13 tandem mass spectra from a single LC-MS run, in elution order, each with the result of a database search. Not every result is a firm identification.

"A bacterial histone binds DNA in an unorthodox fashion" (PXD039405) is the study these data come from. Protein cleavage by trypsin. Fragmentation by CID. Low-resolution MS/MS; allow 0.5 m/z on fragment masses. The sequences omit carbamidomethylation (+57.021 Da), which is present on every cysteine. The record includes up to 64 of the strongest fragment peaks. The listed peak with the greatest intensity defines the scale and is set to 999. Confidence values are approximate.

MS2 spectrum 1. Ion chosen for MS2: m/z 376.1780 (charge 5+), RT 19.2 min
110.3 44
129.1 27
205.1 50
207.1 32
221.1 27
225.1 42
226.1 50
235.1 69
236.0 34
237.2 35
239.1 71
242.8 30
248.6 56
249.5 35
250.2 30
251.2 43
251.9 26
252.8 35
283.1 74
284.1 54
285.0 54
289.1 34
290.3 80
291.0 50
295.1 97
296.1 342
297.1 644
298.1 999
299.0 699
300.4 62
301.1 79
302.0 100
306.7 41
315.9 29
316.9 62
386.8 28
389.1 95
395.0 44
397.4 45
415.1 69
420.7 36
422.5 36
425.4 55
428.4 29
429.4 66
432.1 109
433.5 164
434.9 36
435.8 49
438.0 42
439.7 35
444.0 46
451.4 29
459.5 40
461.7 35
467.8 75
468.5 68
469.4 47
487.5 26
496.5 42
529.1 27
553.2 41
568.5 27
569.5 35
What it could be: no peptide assigned

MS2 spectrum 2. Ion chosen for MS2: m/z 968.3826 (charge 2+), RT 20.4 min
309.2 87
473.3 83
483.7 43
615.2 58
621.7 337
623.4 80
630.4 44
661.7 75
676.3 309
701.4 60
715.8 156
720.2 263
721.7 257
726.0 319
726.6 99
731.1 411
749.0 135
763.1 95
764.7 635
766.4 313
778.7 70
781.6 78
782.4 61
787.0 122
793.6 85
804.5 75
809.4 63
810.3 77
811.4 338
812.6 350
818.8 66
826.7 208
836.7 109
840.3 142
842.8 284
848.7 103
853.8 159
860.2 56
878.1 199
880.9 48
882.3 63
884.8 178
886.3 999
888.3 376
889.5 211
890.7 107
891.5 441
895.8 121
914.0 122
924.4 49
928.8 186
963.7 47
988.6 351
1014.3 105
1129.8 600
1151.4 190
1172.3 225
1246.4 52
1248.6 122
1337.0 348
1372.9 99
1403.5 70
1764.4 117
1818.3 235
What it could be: none found

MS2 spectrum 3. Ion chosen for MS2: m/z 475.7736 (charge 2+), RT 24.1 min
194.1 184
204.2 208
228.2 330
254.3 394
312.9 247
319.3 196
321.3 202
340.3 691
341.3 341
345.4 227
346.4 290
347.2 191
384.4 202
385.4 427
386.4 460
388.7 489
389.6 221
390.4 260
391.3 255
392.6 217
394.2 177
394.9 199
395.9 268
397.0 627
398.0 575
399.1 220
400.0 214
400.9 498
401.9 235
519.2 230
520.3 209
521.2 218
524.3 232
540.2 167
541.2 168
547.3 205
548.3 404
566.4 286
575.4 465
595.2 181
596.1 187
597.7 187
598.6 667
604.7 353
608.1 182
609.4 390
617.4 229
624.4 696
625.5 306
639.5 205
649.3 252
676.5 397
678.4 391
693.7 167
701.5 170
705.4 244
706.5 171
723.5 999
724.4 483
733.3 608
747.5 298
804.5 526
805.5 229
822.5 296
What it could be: unassigned

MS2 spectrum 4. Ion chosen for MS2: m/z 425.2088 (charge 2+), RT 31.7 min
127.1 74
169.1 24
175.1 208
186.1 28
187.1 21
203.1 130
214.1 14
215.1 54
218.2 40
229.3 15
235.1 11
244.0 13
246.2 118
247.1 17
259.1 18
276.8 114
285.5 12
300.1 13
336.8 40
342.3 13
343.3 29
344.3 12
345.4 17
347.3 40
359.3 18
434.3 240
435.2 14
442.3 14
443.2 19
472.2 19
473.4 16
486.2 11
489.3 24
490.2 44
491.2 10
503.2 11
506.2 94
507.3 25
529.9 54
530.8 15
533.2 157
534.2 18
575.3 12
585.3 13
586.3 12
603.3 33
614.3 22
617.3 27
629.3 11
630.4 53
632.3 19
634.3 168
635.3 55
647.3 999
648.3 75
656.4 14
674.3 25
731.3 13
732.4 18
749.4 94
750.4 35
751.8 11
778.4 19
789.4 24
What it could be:
* AMNVSEAK (prob. 0.90)
Explained peaks: 218.2 is y2, 347.3 is y3, 434.3 is y4, 533.2 is y5, 647.3 is y6, 203.1 is b2, 630.4 is y6-NH3, 186.1 is b2-NH3, 614.3 is b6-H2O, 175.1 is a2, 435.2 is y4 isotope, 534.2 is y5 isotope, 648.3 is y6 isotope

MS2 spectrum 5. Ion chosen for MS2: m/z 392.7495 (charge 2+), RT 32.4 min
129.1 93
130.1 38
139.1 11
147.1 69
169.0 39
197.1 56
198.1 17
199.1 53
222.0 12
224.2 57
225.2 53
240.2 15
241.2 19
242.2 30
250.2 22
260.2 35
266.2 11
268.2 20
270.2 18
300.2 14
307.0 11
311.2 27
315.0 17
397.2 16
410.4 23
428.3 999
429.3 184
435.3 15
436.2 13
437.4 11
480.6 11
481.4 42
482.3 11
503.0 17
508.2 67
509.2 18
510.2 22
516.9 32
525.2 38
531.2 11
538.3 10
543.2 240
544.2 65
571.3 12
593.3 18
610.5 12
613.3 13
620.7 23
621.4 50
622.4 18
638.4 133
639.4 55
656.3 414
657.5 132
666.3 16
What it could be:
* KLDPAIK (prob. 0.85)
Explained peaks: 147.1 is y1, 260.2 is y2, 428.3 is y4, 543.2 is y5, 656.3 is y6, 638.4 is b6, 129.1 is y1-H2O, 224.2 is b2-H2O, 508.2 is b5-NH3, 621.4 is b6-NH3, 429.3 is y4 isotope, 509.2 is b5-NH3 isotope, 544.2 is y5 isotope, 622.4 is b6-NH3 isotope, 657.5 is y6 isotope

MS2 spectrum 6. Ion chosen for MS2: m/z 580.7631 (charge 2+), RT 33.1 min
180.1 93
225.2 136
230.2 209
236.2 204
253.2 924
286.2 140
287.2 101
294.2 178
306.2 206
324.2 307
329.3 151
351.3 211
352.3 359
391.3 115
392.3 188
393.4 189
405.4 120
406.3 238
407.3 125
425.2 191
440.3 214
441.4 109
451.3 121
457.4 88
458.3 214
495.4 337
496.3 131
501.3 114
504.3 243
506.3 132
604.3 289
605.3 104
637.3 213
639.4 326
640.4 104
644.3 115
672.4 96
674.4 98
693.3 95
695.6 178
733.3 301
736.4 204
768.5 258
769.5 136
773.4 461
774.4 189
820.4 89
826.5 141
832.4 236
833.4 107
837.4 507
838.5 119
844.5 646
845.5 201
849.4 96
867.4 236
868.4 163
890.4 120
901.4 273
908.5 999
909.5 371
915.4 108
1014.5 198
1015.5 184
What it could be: none found

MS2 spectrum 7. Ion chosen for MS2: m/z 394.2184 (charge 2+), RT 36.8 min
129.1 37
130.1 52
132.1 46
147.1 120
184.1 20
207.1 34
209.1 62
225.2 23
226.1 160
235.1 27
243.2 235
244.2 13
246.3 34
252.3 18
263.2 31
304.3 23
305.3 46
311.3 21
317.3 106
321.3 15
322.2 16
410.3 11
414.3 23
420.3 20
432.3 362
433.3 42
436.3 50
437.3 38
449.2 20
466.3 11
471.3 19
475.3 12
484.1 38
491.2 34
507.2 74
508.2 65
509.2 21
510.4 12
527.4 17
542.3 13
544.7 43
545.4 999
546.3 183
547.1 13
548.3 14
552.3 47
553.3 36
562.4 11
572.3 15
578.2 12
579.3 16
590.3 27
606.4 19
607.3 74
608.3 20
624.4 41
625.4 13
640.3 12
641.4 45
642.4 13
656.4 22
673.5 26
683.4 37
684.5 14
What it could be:
* NQLDAVK (prob. 0.98)
Explained peaks: 147.1 is y1, 246.3 is y2, 317.3 is y3, 432.3 is y4, 545.4 is y5, 673.5 is y6, 243.2 is b2, 641.4 is b6, 129.1 is y1-H2O, 130.1 is y1-NH3, 414.3 is y4-H2O, 656.4 is y6-NH3, 225.2 is b2-H2O, 226.1 is b2-NH3, 624.4 is b6-NH3, 433.3 is y4 isotope, 546.3 is y5 isotope, 625.4 is b6-NH3 isotope, 642.4 is b6 isotope

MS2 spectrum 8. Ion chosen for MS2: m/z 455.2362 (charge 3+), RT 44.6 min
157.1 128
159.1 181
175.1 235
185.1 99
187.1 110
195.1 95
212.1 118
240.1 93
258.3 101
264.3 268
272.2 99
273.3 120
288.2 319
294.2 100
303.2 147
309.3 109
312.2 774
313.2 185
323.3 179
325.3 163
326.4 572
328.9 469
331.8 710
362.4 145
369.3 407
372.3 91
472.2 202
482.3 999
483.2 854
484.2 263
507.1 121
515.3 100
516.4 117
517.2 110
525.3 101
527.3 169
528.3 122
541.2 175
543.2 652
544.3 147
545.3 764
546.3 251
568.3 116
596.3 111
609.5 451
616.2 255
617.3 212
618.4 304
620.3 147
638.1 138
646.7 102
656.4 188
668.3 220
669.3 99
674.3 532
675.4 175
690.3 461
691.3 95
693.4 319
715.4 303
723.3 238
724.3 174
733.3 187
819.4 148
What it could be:
* ADREAFEELRK (prob. 0.95)
Explained peaks: 303.2 is y2, 545.3 is y4, 674.3 is y5, 187.1 is b2, 472.2 is b4, 543.2 is b5, 272.2 is b5^2+, 690.3 is b6, 819.4 is b7, 609.5 is b10^2+, 159.1 is a2, 544.3 is b5 isotope, 546.3 is y4 isotope, 675.4 is y5 isotope, 691.3 is b6 isotope

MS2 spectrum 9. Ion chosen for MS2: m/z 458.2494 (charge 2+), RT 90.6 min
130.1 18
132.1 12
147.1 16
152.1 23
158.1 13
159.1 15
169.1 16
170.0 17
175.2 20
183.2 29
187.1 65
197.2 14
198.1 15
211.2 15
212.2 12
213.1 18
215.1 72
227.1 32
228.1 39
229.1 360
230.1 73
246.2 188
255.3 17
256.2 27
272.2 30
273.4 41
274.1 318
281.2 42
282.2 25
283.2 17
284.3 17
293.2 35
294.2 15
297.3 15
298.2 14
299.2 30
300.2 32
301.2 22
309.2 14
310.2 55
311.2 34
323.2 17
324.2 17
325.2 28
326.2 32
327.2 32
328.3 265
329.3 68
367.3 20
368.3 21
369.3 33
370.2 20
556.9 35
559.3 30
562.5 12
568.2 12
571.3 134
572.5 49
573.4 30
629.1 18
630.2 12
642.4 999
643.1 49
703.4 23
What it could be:
* SWADVPLK (prob. 0.45)
Explained peaks: 229.1 is y4^2+, 571.3 is y5, 642.4 is y6, 274.1 is b2, 559.3 is b5, 256.2 is b2-H2O, 246.2 is a2

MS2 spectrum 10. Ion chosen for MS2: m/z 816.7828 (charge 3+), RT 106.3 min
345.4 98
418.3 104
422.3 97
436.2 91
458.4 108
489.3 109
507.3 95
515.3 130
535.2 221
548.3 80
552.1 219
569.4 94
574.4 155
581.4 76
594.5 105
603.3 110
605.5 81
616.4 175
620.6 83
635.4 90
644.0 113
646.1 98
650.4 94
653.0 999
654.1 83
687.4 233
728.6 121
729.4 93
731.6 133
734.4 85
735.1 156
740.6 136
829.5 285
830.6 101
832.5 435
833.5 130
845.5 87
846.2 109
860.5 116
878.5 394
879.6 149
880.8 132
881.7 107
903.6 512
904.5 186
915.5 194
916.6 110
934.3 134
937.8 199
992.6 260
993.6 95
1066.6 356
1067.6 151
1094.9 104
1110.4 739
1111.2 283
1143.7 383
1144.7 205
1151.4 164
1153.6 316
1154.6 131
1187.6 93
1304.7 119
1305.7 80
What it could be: not identified

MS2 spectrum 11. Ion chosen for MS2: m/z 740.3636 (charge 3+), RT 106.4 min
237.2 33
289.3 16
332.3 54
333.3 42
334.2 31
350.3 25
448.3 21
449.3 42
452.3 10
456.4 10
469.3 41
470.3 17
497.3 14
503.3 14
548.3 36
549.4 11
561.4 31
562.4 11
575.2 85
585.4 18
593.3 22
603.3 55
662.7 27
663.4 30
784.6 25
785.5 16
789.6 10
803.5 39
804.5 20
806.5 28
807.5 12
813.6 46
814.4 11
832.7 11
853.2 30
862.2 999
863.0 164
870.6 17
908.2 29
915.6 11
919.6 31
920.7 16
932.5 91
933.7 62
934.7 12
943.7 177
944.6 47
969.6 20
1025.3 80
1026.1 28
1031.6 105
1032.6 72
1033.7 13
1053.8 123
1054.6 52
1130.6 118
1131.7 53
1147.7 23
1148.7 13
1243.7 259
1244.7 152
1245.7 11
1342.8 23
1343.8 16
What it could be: no confident match

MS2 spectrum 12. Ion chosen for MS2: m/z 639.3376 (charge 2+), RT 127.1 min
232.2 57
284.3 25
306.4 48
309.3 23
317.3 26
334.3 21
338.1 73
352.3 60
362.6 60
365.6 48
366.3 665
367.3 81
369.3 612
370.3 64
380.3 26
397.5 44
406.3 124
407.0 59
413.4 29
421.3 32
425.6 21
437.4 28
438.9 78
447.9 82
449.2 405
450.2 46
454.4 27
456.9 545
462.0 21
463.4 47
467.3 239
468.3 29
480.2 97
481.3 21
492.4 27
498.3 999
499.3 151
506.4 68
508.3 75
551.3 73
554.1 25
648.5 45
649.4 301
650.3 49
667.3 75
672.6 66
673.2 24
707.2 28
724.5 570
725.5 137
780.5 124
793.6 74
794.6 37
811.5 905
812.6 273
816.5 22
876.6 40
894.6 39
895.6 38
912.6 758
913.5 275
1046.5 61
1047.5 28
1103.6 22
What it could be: unknown

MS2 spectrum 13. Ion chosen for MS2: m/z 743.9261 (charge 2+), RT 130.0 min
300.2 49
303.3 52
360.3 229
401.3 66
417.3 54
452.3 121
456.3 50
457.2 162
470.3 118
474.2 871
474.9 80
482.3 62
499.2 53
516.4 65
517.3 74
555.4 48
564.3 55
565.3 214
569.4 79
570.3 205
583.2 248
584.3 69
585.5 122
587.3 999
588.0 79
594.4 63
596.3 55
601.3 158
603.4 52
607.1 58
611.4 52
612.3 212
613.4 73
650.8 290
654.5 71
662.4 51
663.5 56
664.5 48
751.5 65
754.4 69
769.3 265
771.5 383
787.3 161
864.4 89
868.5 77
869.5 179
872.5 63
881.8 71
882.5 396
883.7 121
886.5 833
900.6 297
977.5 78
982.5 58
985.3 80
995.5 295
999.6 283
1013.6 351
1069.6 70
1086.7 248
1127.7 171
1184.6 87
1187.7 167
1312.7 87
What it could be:
* WNQGTISVIGKRK (prob. 0.85)
Explained peaks: 303.3 is y2, 900.6 is y8, 650.8 is y12^2+, 587.3 is b5, 787.3 is b7, 886.5 is b8, 999.6 is b9, 1184.6 is b11, 470.3 is y4-H2O, 569.4 is b5-H2O, 570.3 is b5-NH3, 769.3 is b7-H2O, 868.5 is b8-H2O, 982.5 is b9-NH3, 401.3 is a3